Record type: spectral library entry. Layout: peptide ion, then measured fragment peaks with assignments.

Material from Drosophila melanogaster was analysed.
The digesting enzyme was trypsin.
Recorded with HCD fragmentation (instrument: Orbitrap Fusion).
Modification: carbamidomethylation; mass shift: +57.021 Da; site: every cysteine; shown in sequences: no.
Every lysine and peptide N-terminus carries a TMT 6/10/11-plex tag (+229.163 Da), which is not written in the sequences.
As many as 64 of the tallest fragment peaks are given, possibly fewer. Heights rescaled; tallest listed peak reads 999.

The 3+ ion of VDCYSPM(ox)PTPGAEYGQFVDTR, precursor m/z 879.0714
120.081(80) imm(F)
136.076(310) imm(Y)
153.102(128)
155.081(118) internal PG
171.112(203) internal PT-CO
175.119(172) y(1)+
181.097(194) internal PT-H2O
199.108(58) internal PT
213.087(59)
226.118(105) internal PGA
227.961(102)
230.170(398) intact tag
245.095(338) internal PM(ox)
262.150(69)
276.166(816) y(2)+
301.243(60) a(1)+
329.238(90) b(1)+
331.217(75)
355.161(107) internal PGAE
376.275(145)
418.694(169)
427.699(110)
440.261(159)
444.265(189) b(2)+
453.223(89)
489.360(51)
503.302(50)
572.396(119)
576.301(58) a(3)+
602.797(64)
604.296(320) b(3)+
637.330(58) y(5)+
670.317(72) y(12)++
739.362(205) a(4)+
746.387(71)
767.359(315) b(4)+
811.943(73)
822.412(147) y(7)+
826.396(227) a(5)+
836.380(331) b(5)-H2O+
837.974(110)
846.981(999)
854.390(594) b(5)+
875.430(111)
985.474(229) y(8)+
994.503(56)
1006.485(110)
1022.497(130)
1034.478(163) b(7)-CH4SO+
1064.468(54)
1093.571(65)
1098.480(138) b(7)+
1114.513(80) y(9)+
1121.566(76)
1185.552(57) y(10)+
1204.597(53)
1242.573(139) y(11)+
1318.634(52)
1339.624(642) y(12)+
1519.717(52) y(14)-H2O+
1534.828(97)
1535.828(101)
1537.714(146) y(14)+
1538.841(52)
Assignment confidence: high, 99%

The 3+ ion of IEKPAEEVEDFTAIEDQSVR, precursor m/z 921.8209
110.071(120)
111.188(67)
117.066(87)
120.081(126) imm(F)
136.076(126)
155.800(69)
158.092(95) y(1)-NH3+
167.081(78)
175.119(251) y(1)+
216.564(74)
227.962(299)
230.170(999) intact tag
247.452(74)
310.212(79)
315.259(121) a(1)+
336.728(85)
343.254(161) b(1)+
376.275(361)
401.284(118)
415.280(169) b(3)++
472.298(130) b(2)+
489.277(635) y(4)+
499.326(143) b(5)++
550.351(123)
563.850(166) b(6)++
604.304(91) y(5)+
614.370(221)
628.368(235) b(7)++
628.869(364) b(7)++ isotope
659.356(127)
664.405(111)
671.426(102)
677.901(171) b(8)++
710.293(92)
733.344(180) y(6)+
741.461(80)
742.424(128) b(9)++
742.927(224) b(9)++ isotope
799.936(702) b(10)++
829.557(88) b(3)+
838.831(90)
846.434(163) y(7)+
859.972(86)
873.465(100) b(11)++
902.487(87)
914.987(122) b(12)-H2O++
916.152(156) prec-NH3+++
917.470(263) y(8)+
924.497(95)
960.013(107)
1018.516(196) y(9)+
1165.582(228) y(10)+
1171.226(76)
1230.471(80)
1280.611(234) y(11)+
1303.667(238)
1305.663(107)
1409.653(130) y(12)+
1508.707(81)
1509.716(82)
1555.425(91)
1870.143(80)
1934.899(98) y(17)+
1935.898(131) y(17)+ isotope
Assignment confidence: high, 99%

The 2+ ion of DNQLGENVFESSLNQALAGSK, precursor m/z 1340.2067
120.081(77) imm(F)
138.055(66)
173.149(61)
175.119(77)
176.159(68)
188.159(64)
227.954(60)
227.964(115)
230.170(999) intact tag
243.109(83) internal NQ
247.197(64)
248.181(63)
273.212(71)
345.197(355) b(1)+
362.223(70)
376.275(395) y(1)+
431.245(112) a(2)+
459.240(286) b(2)+
463.308(274) y(2)+
476.266(113)
520.329(716) y(3)+
550.282(89)
559.304(389) a(3)+
587.298(833) b(3)+
591.366(707) y(4)+
672.387(251) a(4)+
700.383(506) b(4)+
704.450(492) y(5)+
732.383(63)
757.404(244) b(5)+
758.395(114)
775.487(428) y(6)+
858.450(152) a(6)+
886.447(439) b(6)+
886.523(65) y(7)-NH3+
903.547(153) y(7)+
972.495(100) a(7)+
983.462(96) b(7)-NH3+
1000.490(622) b(7)+
1017.588(228) y(8)+
1071.562(186) a(8)+
1082.535(67) b(8)-NH3+
1099.558(422) b(8)+
1130.667(97) y(9)+
1217.700(98) y(10)+
1246.626(196) b(9)+
1304.737(160) y(11)+
1323.674(87)
1331.698(108) prec-NH3++
1332.191(262) prec-NH3++ isotope
1348.674(62)
1359.645(76)
1375.666(175) b(10)+
1376.672(196) b(10)+ isotope
1433.783(125) y(12)+
1462.701(62) b(11)+
1463.708(86) b(11)+ isotope
1532.723(83)
1550.733(76)
1580.852(105) y(13)+
1777.866(77)
1794.943(59)
1905.923(64)
1981.026(80)
Assignment confidence: high, 99%